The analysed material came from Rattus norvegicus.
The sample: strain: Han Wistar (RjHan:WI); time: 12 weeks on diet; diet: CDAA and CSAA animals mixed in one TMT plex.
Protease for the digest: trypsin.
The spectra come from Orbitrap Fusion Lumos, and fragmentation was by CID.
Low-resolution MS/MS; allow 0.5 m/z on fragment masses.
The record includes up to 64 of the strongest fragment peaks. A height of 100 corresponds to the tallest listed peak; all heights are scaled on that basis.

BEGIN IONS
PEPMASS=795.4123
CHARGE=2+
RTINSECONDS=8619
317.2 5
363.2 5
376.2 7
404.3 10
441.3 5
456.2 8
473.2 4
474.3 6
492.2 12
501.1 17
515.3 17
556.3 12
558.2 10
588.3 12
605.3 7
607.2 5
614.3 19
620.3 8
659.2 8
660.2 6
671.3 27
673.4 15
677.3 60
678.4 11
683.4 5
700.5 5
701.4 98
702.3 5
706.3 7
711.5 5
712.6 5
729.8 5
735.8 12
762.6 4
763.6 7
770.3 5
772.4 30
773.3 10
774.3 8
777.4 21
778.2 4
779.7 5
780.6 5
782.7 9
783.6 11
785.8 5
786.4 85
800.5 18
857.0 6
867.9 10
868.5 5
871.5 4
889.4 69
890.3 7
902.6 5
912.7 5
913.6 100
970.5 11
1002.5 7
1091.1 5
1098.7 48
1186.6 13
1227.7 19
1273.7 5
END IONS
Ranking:
1. [TMT6plex]-SSPSIVLGQEQDT, very strong
PTMs: a TMT 6/10/11-plex tag on the N-terminus; Explained intensity: 70%; Bonds covered: 9 of 12; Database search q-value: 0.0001; Precursor neutral mass: 1588.810 Da
Peak labels: {"317.2": "b1", "363.2": "y3", "376.2": "a2", "404.3": "b2", "473.2": "a3", "474.3": "y4-H2O", "492.2": "y4", "588.3": "b4", "620.3": "y5", "659.2": "y6-H2O", "673.4": "a5", "677.3": "y6", "678.4": "y6 isotope", "683.4": "b5-H2O", "701.4": "b5", "702.3": "b5 isotope", "772.4": "y7-H2O or a6", "786.4": "precursor-H2O 2+", "800.5": "b6", "871.5": "y8-H2O", "889.4": "y8", "890.3": "y8 isotope", "913.6": "b7", "970.5": "b8", "1002.5": "y9", "1098.7": "b9", "1186.6": "y11", "1227.7": "b10", "1273.7": "y12"}